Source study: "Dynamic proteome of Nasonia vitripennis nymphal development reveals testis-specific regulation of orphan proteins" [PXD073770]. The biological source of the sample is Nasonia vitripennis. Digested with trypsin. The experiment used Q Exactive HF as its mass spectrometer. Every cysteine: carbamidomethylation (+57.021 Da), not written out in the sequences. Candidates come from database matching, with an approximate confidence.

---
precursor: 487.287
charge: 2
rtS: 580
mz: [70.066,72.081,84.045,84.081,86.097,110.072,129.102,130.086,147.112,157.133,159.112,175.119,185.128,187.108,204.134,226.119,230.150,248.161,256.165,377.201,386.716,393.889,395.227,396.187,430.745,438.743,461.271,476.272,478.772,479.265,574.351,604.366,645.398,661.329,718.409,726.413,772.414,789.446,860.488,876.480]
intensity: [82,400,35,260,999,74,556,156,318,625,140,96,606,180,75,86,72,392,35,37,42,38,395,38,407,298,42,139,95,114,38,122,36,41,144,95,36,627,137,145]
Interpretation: LAANKVETK (confidence 0.99)
PTMs: none | Theoretical neutral mass: 972.5604 Da | Matched intensity: 82% | Backbone bonds with an ion: 8 of 8 | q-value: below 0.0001 | Source protein: Acylamino-acid-releasing enzyme (100677815, A0A7M7GLZ3) | Order taken from the database: none
Ion assignments: 72.081 = imm. V | 84.045 = imm. E-H2O | 84.081 = imm. K-NH3 | 86.097 = imm. L/I | 129.102 = y1-H2O | 130.086 = y1-NH3 | 147.112 = y1 | 157.133 = a2 | 185.128 = b2 | 230.150 = y2-H2O | 248.161 = y2 | 256.165 = b3 | 377.201 = y3 | 386.716 = y7-NH3++ | 395.227 = y7++ | 430.745 = y8++ | 476.272 = y4 | 478.772 = precursor-NH3++ | 604.366 = y5 | 718.409 = y6 | 726.413 = b7 | 772.414 = y7-NH3 | 789.446 = y7 | 860.488 = y8